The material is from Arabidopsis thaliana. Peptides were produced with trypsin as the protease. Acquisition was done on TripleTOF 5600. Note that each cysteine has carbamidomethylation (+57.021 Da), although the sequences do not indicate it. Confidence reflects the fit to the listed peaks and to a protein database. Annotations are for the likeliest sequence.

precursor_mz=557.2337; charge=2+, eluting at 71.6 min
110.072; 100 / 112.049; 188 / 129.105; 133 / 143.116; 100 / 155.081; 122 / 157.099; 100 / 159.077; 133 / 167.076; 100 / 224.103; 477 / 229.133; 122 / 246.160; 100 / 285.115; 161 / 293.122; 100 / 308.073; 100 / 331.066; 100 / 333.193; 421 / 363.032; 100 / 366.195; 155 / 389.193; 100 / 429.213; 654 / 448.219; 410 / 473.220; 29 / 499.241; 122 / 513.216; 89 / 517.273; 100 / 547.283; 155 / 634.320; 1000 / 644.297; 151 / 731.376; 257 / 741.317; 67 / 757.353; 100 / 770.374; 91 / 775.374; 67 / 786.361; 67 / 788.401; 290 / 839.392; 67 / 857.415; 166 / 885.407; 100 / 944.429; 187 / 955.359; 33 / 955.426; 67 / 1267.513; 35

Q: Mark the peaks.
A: {"y2 +AR": 246.16, "y3 +S": 333.19, "y4 +D": 448.22, "y5 +V": 547.28, "y6 +S": 634.32, "y7 +P": 731.38, "y7^2+": 366.20, "y8 +G": 788.40, "b2 +AS": 159.08, "y2-NH3": 229.13, "y8-H2O": 770.37, "y9-H3PO4": 857.42, "y9-H3PO4^2+": 429.21, "y10-H3PO4": 944.43, "b3-H2O": 308.07, "b4-H3PO4": 285.12}

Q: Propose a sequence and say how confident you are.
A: {"ASS[+79.9663]GPSVDSAR": "99%"}